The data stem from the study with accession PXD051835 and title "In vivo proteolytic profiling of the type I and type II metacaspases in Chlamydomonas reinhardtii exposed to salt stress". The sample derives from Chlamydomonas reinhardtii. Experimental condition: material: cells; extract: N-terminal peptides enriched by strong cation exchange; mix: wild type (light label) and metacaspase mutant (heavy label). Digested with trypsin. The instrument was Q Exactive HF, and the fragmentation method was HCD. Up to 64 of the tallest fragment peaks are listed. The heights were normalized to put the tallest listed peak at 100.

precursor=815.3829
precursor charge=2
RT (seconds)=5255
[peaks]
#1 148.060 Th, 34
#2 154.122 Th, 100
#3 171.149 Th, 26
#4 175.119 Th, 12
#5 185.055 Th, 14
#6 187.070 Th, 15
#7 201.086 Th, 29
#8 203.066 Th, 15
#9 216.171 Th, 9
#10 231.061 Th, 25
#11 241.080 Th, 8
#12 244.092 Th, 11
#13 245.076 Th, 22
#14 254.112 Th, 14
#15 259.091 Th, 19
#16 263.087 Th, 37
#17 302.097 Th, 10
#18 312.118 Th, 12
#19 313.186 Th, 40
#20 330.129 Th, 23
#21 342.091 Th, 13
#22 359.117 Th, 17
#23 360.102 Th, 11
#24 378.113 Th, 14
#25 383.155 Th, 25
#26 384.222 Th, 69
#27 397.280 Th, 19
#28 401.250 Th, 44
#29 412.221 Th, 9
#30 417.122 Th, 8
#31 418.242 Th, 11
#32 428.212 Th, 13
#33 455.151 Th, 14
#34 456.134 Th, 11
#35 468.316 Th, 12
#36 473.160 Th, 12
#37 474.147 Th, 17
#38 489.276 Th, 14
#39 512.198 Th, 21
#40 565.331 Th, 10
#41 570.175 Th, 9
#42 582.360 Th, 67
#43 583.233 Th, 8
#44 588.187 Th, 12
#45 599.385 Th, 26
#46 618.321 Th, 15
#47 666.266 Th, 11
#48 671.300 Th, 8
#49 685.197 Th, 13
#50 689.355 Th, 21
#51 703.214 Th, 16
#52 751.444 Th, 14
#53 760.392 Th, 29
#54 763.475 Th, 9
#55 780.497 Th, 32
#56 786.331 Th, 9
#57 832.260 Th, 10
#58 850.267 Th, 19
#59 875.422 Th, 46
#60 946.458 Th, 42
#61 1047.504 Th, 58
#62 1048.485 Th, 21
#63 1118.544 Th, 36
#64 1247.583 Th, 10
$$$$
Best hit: [-17.0265]-QAAEEATADAAEATAAR
Match confidence: 0.90
Mods: cyclisation to pyroglutamate on the N-terminus
Elemental formula: C65H104N20O29
Mass error: +14.4 ppm
Explained intensity: 30%
Bonds covered: 12 of 16
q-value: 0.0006
Source protein: GRIP domain-containing protein (CHLRE_02g076100v5, A0A2K3E064)
Protein positions: 443-459
Residues the ladder does not order: Q1-A3, T14-A16
Peak annotations: y(1) 175.119 | b(3) 254.112 | AEE-H2O internal 312.118 | AEE internal 330.129 | b(4) 383.155 | y(4) 418.242 | y(5) 489.276 | b(5) 512.198 | b(6) 583.233 | y(6) 618.321 | b(7)-H2O 666.266 | y(7) 689.355 | y(8) 760.392 | y(9) 875.422 | y(10) 946.458 | y(11) 1047.504 | y(12) 1118.544 | y(13) 1247.583